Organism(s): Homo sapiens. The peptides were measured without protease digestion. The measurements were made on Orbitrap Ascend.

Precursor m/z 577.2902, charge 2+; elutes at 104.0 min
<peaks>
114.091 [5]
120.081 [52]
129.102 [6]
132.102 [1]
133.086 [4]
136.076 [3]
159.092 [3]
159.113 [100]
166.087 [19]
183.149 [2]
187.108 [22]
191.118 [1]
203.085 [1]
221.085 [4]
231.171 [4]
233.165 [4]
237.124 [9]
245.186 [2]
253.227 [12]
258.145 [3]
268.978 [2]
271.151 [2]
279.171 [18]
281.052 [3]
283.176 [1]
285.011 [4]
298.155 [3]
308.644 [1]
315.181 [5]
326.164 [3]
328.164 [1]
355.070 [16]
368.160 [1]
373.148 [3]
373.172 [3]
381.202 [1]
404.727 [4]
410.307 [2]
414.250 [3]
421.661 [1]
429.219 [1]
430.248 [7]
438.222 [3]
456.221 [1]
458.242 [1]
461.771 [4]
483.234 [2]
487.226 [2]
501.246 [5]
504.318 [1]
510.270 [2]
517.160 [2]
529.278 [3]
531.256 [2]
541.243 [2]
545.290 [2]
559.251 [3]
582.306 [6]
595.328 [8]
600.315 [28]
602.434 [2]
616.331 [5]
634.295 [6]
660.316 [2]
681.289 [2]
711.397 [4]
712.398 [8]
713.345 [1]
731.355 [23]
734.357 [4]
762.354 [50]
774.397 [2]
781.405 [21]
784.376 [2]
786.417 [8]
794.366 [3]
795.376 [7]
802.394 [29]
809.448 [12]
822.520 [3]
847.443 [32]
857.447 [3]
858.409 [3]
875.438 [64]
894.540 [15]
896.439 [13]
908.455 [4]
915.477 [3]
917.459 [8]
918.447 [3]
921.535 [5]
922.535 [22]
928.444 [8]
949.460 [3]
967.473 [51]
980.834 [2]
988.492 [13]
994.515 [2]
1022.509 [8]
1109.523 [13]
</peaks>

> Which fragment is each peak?
120.081 → immonium F
159.092 → immonium W
159.113 → a2
166.087 → y1
187.108 → b2
237.124 → y2
258.145 → b3
368.160 → y3
373.172 → b4
414.250 → internal-WKV
430.248 → internal-KVMA
501.246 → internal-ADWK
529.278 → internal-DWKV
531.256 → a5
541.243 → b5-H2O
545.290 → internal-WKVM
559.251 → b5
595.328 → y5
781.405 → y6
786.417 → b7
896.439 → y7
917.459 → b8
949.460 → y8-H2O
967.473 → y8
988.492 → b9

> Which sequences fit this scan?
SVADWKVMAF - 99%

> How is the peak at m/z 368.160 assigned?
Identity of m/z 368.160: y3 - the last 3 residues (MAF), charge 1+.

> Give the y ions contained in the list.
y1, y2, y3, y5, y6, y7 and y8.

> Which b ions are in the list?
b2, b3, b4, b5, b7, b8 and b9.